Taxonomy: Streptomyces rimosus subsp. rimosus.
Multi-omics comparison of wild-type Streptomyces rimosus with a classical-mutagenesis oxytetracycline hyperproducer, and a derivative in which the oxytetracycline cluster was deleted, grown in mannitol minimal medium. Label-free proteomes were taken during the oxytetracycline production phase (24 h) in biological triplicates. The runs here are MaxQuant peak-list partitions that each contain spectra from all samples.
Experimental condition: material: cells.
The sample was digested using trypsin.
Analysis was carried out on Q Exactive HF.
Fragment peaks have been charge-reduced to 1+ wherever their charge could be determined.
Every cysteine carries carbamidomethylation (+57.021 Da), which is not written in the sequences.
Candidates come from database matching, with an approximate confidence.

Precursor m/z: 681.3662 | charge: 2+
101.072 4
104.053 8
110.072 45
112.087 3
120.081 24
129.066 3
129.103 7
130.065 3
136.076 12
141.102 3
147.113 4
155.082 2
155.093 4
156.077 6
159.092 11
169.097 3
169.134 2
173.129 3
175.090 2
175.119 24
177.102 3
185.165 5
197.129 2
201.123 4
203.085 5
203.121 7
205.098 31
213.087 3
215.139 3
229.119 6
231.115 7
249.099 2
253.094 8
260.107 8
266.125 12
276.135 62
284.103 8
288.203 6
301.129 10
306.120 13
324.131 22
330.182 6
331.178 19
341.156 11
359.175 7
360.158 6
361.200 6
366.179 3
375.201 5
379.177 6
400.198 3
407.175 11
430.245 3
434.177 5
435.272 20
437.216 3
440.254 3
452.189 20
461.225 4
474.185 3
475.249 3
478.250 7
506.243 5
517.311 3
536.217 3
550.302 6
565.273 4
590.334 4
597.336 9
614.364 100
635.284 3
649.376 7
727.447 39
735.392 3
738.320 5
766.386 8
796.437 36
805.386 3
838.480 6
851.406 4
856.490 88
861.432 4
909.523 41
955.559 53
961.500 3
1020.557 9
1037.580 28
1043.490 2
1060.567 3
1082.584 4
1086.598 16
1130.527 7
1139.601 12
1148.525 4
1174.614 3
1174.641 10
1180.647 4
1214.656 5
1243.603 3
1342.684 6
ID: FGAMVEIPSAALR
Reliability: 99%
Other possibilities: none close
Molecular formula: C61H100N16O17S; Calculated monoisotopic mass: 1360.7173 Da; Precursor error: +0.4 ppm; Share of listed intensity explained: 51%; Bond coverage: 10 of 12; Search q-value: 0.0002; Taxon: Streptomyces rimosus; Neutral mass: 1360.718 Da; Order not shown by the fragments: S9-A11
Fragment matches: GA-CO internal = 101.072; immonium M = 104.053; immonium R-NH3 = 112.087; immonium F = 120.081; GA internal = 129.066; AM-CO internal = 175.090; y1 = 175.119; a2 = 177.102; VE-CO internal = 201.123; AM internal = 203.085; MV-CO internal = 203.121; b2 = 205.098; VE internal = 229.119; MV internal = 231.115; GAM internal = 260.107; b3 = 276.135; y2 = 288.203; GAMV internal = 359.175; MVE internal = 360.158; b4 = 407.175; PSAAL internal = 440.254; a5 = 478.250; b5 = 506.243; y5 = 517.311; y6-NH3 = 597.336; y6 = 614.364; b6 = 635.284; y7 = 727.447; y8-H2O = 838.480; y8 = 856.490; y9 = 955.559; y10 = 1086.598; y12 = 1214.656